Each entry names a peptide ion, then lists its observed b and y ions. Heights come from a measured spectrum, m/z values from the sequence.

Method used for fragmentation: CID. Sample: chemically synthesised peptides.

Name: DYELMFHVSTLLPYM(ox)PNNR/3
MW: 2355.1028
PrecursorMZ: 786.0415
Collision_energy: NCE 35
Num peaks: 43
279.098 1 b2
289.162 1 y2
324.150 1 y5²⁺
403.205 1 y3
405.682 1 y6²⁺
408.140 3 b3
454.208 31 y7²⁺
500.258 14 y4
510.750 12 y8²⁺
518.234 1 b8²⁺
521.224 2 b4
561.750 1 b9²⁺
567.292 1 y9²⁺
612.274 1 b10²⁺
617.816 2 y10²⁺
647.293 6 y5
652.265 2 b5
661.332 1 y11²⁺
668.816 16 b11²⁺
725.358 67 b12²⁺
779.396 1 y13²⁺
799.333 1 b6
810.356 4 y6
852.930 1 y14²⁺
855.416 2 b14²⁺
907.409 100 y7
918.450 1 y15²⁺
936.392 1 b7
974.992 1 y16²⁺
977.460 1 b16²⁺
1020.493 7 y8
1034.481 1 b17²⁺
1035.460 1 b8
1039.514 1 y17²⁺
1091.503 1 b18²⁺
1121.045 1 y18²⁺
1122.492 1 b9
1133.577 1 y9
1223.540 3 b10
1321.657 1 y11
1336.624 10 b11
1449.708 13 b12
1709.824 1 b14

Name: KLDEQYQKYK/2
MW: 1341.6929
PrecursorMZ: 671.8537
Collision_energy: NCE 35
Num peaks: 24
242.186 3 b2
310.176 26 y2
357.213 15 b3
389.193 1 b6²⁺
429.229 1 y6²⁺
438.271 12 y3
453.222 1 b7²⁺
486.256 7 b4
493.751 10 y7²⁺
517.269 1 b8²⁺
551.264 13 y8²⁺
566.330 9 y4
598.801 60 b9²⁺
607.806 100 y9²⁺
614.314 5 b5
729.393 17 y5
777.378 12 b6
857.452 17 y6
905.436 23 b7
986.494 34 y7
1033.531 46 b8
1101.521 38 y8
1196.595 19 b9
1214.605 27 y9

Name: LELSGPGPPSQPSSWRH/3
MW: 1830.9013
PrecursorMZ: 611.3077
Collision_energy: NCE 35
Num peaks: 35
243.134 16 b2
249.632 1 y3²⁺
293.148 1 y4²⁺
312.178 1 y2
336.664 1 y5²⁺
356.218 5 b3
385.191 8 y6²⁺
443.250 5 b4
449.220 1 y7²⁺
492.736 1 y8²⁺
498.257 1 y3
500.271 8 b5
541.262 1 y9²⁺
585.289 1 y4
589.789 12 y10²⁺
597.324 1 b6
618.299 1 y11²⁺
654.346 2 b7
666.826 67 y12²⁺
672.321 1 y5
695.337 41 y13²⁺
738.853 57 y14²⁺
751.398 1 b8
769.374 11 y6
795.395 100 y15²⁺
838.923 2 b16²⁺
848.451 1 b9
859.916 7 y16²⁺
897.433 1 y7
935.483 1 b10
984.465 1 y8
1063.542 2 b11
1081.517 1 y9
1178.570 1 y10
1235.592 1 y11

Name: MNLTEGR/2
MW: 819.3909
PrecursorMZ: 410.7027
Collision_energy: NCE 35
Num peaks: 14
175.119 2 y1
231.619 1 y4²⁺
232.140 13 y2
246.091 64 b2
288.161 3 y5²⁺
345.182 5 y6²⁺
359.175 40 b3
361.183 27 y3
460.222 4 b4
462.231 84 y4
575.315 100 y5
589.265 4 b5
646.286 2 b6
689.358 31 y6